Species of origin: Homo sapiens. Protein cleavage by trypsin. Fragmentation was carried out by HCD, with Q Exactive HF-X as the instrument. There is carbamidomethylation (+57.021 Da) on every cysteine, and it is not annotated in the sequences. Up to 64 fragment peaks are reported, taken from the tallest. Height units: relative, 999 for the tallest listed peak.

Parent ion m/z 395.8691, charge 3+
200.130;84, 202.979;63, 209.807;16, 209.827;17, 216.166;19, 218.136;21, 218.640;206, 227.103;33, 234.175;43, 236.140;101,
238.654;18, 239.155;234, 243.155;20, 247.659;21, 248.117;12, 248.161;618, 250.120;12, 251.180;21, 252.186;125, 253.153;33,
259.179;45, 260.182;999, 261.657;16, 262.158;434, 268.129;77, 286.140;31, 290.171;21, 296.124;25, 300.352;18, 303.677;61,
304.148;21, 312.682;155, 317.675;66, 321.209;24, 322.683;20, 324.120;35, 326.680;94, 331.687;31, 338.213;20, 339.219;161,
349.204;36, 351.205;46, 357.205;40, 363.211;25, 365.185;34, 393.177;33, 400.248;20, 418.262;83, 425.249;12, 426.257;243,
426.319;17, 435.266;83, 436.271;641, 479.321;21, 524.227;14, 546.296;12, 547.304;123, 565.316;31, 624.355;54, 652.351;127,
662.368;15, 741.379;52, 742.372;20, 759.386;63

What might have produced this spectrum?
R(+6.02)PPS(+79.97)PEPSTK(+4.03) - 0.99

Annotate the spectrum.
y2 (252.186), y3 (339.219), y4 (436.271), y4++ (218.640), y5 (565.316), y6 (662.368), y6++ (331.687), b2 (260.182), y2-H2O (234.175), y3-H2O (321.209), y4-H2O (418.262), y5-H2O (547.304), y6-H2O++ (322.683), b2-NH3 (243.155), b4-H3PO4 (426.257), b5-H3PO4++ (262.158), b6-H3PO4 (652.351), b6-H3PO4++ (326.680), prec-H3PO4+++ (363.211), int. PE (227.103), int. PST-H2O (268.129), int. PST (286.140)